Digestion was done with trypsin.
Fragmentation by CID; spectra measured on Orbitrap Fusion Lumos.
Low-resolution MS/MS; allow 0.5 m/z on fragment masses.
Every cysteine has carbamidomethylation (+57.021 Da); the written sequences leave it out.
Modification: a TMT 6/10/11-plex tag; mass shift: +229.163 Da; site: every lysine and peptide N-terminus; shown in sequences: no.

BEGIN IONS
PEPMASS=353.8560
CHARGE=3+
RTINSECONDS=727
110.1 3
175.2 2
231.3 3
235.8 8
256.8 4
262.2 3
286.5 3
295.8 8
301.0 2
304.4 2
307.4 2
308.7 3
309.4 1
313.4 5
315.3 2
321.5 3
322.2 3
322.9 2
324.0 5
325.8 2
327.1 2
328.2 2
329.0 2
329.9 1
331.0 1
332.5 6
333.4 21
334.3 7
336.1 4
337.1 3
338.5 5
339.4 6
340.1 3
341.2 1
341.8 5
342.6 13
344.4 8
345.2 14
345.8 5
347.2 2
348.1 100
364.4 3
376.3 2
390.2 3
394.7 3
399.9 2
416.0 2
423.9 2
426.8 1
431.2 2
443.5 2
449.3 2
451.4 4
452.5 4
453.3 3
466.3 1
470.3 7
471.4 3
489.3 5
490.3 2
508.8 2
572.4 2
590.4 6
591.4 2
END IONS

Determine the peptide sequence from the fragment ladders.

The neutral mass is 1058.546 Da for the 3+ precursor at m/z 353.8560.

In the y series, reading runs from the C-terminus and begins at water plus a proton (19.018):
y2 262.2: +243.2 = a gap, perhaps D + Q, or E + N, or G + W, or R + S
y3 333.4: +71.2 = A
y4 470.3: +136.9 = H
Mass difference, last y ion to MH+: 589.3 = a gap of unknown composition

Beginning at a proton (1.007), read the b ions from the N-terminus:
b1 390.2: +389.2 = C(+57.02) with the terminal +229.16
b2 489.3: +99.1 = V
b3 590.4: +101.1 = T

These steps get as far as CVTHA{243.2}, leaving the gaps open.

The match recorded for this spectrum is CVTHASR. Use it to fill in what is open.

- SR: calculated 243.133, observed 243.2
Whole peptide: calculated 1058.549 Da, measured 1058.546.

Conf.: very strong
Assigned peaks:
110.1  imm. H
235.8  y4^2+
262.2  y2
333.4  y3
348.1  prec-H2O^3+
390.2  b1
470.3  y4
489.3  b2
490.3  b2 isotope
572.4  b3-H2O
590.4  b3
591.4  b3 isotope